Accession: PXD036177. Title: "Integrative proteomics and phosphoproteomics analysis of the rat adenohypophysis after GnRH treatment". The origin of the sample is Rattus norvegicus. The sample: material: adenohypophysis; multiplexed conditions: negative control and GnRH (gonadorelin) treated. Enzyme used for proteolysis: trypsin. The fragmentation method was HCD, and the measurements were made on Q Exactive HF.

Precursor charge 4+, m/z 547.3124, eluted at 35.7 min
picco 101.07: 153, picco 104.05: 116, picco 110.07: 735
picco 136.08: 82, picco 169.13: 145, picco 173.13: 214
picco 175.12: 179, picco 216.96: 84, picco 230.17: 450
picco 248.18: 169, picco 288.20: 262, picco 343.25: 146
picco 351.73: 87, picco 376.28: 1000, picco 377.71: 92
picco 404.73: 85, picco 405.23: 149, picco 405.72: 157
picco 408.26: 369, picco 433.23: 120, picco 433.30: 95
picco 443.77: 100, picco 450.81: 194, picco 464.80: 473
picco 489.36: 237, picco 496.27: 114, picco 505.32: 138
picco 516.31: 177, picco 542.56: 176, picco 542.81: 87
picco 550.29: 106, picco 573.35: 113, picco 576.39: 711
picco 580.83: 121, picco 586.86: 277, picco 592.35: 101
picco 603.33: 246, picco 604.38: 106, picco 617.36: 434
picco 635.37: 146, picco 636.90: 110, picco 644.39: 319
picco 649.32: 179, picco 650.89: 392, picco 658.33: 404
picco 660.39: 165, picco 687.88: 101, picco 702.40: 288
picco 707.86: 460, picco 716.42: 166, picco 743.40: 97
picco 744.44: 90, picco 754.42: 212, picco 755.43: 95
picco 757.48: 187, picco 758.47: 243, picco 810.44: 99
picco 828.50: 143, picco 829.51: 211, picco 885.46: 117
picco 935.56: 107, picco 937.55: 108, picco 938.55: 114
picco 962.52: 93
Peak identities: 376.28 [y1]; 489.36 [y2]; 576.39 [y3]; 603.33 [b5]; 702.40 [b6]; 962.52 [b8]; 550.29 [b9²⁺]; 658.33 [b11²⁺]; 707.86 [b12²⁺]; 649.32 [b11-H2O²⁺]; 542.81 [precursor-H2O⁴⁺]; 110.07 [imm H]; 136.08 [imm Y]; 230.17 [whole tag]
Best hit: [TMT6plex]-SAASGVPYHSEVPVSLK[TMT6plex]
Conf.: secure, 99%
Competing matches: none close
Modified residues: a TMT 6/10/11-plex tag on the N-terminus and a TMT 6/10/11-plex tag on K17; Error: +2.6 ppm; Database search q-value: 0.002; Taxon: Rattus norvegicus; Observed mass: 2185.220 Da; Order taken from the database: S1-G5, P7-Y8, S10-E11, P13-V14